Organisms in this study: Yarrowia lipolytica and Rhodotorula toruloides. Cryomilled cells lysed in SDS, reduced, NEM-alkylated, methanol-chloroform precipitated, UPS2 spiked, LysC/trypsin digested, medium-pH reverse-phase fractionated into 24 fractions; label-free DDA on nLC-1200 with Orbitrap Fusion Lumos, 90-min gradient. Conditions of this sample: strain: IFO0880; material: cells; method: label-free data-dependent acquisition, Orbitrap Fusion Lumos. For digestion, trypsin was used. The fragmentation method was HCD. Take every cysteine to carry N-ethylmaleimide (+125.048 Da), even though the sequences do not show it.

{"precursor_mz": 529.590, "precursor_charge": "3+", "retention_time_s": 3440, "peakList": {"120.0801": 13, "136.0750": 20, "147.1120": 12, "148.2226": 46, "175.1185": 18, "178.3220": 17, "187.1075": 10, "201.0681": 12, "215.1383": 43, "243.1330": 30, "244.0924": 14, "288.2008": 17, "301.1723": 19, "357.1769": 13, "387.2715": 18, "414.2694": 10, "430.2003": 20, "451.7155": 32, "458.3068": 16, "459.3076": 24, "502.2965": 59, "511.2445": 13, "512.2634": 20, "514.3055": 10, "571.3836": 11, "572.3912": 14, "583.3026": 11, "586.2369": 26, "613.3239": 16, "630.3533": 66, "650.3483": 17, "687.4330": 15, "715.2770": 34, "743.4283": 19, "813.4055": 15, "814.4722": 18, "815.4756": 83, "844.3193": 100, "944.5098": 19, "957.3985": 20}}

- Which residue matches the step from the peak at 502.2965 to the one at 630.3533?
  With a residue mass of 128.0586, glutamine (Q) matches the gap of 128.0568.

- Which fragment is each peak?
  y1 +R 175.1185
y2 +L 288.2008
y3 +V 387.2715
y4 +D 502.2965
y5 +Q 630.3533
y6 +L 743.4283
b4 586.2369
b5 +E 715.2770
b6 +E 844.3193
b7 +L 957.3985
y5-NH3 613.3239
internal-LQD 357.1769

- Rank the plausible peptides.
  RSNCEELQDVLR
P(correct): 0.99
Alternatives: n/a

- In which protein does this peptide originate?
  BY PROTMAP: gi|472586502|gb|EMS24021.1| opioid growth factor receptor-like protein [Rhodosporidium toruloides NP11] gi|647397906|emb|CDR41317.1| RHTO0S06e00650g1_1 [Rhodosporidium toruloides] (FGENESH: predicted gene_2.27, A0A0K3C8P3, Rhodotorula toruloides), residues 64 to 75.

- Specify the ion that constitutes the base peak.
  The peak at m/z 844.3193 is the ion b6, which here means the first 6 residues (RSNCEE), charge 1+.